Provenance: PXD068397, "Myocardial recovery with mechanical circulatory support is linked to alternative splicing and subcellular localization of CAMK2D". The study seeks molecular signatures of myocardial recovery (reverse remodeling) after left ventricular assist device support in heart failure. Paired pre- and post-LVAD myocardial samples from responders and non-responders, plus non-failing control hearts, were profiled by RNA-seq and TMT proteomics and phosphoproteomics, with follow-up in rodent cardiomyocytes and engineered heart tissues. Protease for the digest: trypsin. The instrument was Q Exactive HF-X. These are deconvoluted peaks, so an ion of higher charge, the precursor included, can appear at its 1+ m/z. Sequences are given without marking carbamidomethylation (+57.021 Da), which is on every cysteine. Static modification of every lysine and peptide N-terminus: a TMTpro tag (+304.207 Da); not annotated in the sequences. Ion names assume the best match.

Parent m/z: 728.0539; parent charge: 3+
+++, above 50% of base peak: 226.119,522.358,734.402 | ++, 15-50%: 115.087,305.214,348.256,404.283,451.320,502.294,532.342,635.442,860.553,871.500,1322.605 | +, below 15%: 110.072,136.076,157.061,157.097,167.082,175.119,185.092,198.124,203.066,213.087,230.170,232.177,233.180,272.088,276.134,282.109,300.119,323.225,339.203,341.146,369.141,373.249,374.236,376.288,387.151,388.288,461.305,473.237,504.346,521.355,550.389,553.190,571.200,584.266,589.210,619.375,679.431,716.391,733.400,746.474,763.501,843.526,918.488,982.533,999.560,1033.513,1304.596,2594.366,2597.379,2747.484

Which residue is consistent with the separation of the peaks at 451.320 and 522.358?
The residue matching the gap of 71.038 is alanine (A), residue mass 71.037.

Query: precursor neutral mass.
Evaluating 3 × (m/z − 1.00728) gives 2181.140 Da.

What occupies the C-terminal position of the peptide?
K, lysine.

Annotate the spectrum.
y1 +K 451.320, y2 +A 522.358, y3 +I 635.442, y4 +Q 763.501, y5 +P 860.553, b1 +V 404.283, b2 +G 461.305, b3 +A 532.342, b4 +S 619.375, b5 +D 734.402, b7 +PS 918.488, b8 +D 1033.513, b11 +SSD 1322.605, y4-NH3 746.474, y5-NH3 843.526, b5-H2O 716.391, b11-H2O 1304.596, a1 376.288, a3 504.346, int. PS-CO 157.097, int. PS-H2O 167.082, int. PS 185.092, int. PQ-CO 198.124, int. SD 203.066, int. DP 213.087, int. PQ 226.119, int. SDP-H2O 282.109, int. SDP 300.119, int. PQI 339.203, int. DPQ 341.146, int. SDPS 387.151, int. PSDSSD 589.210, whole tag 305.214

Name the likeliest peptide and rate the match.
VGASDPSDSSDPQIAK, firm, 99%

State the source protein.
Titin (TTN, Q8WZ42), residues 27090 to 27105.

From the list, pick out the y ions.
y1, y2, y3, y4 and y5.